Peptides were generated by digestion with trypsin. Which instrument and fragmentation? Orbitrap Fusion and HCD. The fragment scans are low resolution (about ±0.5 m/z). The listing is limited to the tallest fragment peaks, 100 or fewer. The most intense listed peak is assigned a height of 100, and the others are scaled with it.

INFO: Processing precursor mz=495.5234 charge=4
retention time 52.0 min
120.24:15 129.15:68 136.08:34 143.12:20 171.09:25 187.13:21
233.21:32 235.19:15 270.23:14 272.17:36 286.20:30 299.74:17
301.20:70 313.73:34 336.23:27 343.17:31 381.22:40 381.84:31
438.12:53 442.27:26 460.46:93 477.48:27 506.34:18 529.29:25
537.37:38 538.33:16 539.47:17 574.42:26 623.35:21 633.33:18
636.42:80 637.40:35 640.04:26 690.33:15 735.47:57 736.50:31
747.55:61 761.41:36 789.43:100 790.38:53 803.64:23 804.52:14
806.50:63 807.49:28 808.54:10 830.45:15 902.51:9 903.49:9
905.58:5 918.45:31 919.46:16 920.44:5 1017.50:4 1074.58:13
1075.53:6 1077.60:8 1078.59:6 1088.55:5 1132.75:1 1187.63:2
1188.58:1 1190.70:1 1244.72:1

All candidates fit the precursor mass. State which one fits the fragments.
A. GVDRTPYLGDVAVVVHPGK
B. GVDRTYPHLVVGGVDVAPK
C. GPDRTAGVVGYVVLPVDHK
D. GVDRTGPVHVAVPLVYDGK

Result: A, GVDRTPYLGDVAVVVHPGK. A count of matched b and y ions gives 17 for A, 5 for B, 6 for C and 5 for D.

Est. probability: 0.99
Ion assignments: 301.20: y3; 438.12: y4; 537.37: y5; 636.42: y6; 735.47: y7; 806.50: y8; 905.58: y9; 1077.60: y11; 539.47: y11++; 1190.70: y12; 272.17: b3; 529.29: b5; 313.73: b6++; 789.43: b7; 902.51: b8; 1074.58: b10; 1244.72: b12; 187.13: y2-NH3; 129.15: a2 or y1-H2O; 903.49: y17-NH3++ or y17-H2O++; 136.08: Imm-Y; 538.33: y5 13C; 637.40: y6 13C; 736.50: y7 13C; 790.38: b7 13C; 807.49: y8 13C; 1075.53: b10 13C; 1078.59: y11 13C